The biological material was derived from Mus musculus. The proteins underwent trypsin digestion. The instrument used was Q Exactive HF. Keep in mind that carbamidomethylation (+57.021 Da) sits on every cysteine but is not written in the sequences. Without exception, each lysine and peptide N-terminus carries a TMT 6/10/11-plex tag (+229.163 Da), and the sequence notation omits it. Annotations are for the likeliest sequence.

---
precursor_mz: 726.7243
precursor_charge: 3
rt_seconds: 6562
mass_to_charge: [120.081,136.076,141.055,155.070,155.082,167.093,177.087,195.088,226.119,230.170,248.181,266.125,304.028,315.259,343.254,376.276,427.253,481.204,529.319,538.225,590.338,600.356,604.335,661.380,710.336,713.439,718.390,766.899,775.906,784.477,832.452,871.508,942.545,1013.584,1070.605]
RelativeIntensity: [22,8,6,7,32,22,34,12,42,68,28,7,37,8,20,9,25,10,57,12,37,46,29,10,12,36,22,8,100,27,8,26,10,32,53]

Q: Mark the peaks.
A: 155.082 [internal-PG] | 167.093 [internal-GH-CO] | 177.087 [y2] | 195.088 [internal-GH] | 226.119 [internal-PGA] | 230.170 [tag ion] | 266.125 [internal-AGH] | 315.259 [a1] | 343.254 [b1] | 481.204 [internal-HLDD] | 529.319 [b3] | 600.356 [b4] | 604.335 [b11++] | 713.439 [b5] | 718.390 [b13++] | 766.899 [b14-H2O++] | 775.906 [b14++] | 784.477 [b6] | 832.452 [b15++] | 871.508 [b7] | 942.545 [b8] | 1013.584 [b9] | 1070.605 [b10]

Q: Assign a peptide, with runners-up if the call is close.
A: IADALASAAGHLDDLPGALSA, probability 0.99

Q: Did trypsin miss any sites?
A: No, none.